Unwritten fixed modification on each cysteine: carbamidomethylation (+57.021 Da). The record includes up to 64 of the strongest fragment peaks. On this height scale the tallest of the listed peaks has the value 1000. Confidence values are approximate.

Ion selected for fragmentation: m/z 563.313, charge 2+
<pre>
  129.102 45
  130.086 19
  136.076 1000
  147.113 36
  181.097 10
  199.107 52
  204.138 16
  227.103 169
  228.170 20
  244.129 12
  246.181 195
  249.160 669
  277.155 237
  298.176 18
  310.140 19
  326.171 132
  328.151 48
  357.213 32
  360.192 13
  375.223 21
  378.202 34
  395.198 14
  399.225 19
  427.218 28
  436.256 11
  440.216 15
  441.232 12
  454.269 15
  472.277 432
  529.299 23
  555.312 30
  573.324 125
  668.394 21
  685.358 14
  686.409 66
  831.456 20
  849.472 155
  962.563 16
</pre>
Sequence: YLYLTPEVK
Confidence in the match: 0.99
Alternatives: none
Calculated mass: 1124.6118 Da | Backbone bonds with an ion: 8 of 8 | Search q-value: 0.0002 | Order not fixed by the main ion series: none
Identified fragments: 147.11 y1 +K | 246.18 y2 +V | 375.22 y3 +E | 472.28 y4 +P | 573.32 y5 +T | 686.41 y6 +L | 849.47 y7 +Y | 962.56 y8 +L | 277.16 b2 +YL | 440.22 b3 +Y | 129.10 y1-18 | 130.09 y1-17 | 228.17 y2-18 | 357.21 y3-18 | 454.27 y4-18 | 555.31 y5-18 | 668.39 y6-18 | 831.46 y7-18 | 249.16 a2 | 181.10 int(TP-18) | 199.11 int(TP) | 227.10 int(PE) | 310.14 int(TPE-18) | 326.17 int(PEV) | 328.15 int(TPE) | 360.19 int(YLT-18) | 378.20 int(YLT) | 427.22 int(TPEV) | 441.23 int(LTPE) | 136.08 Imm-Y

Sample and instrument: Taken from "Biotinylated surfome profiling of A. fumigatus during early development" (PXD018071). This one is from Aspergillus fumigatus CEA10. Recorded for this sample: strain: CEA10; extract: SDS buffer extract. Digestion: trypsin. Which instrument? Q Exactive HF.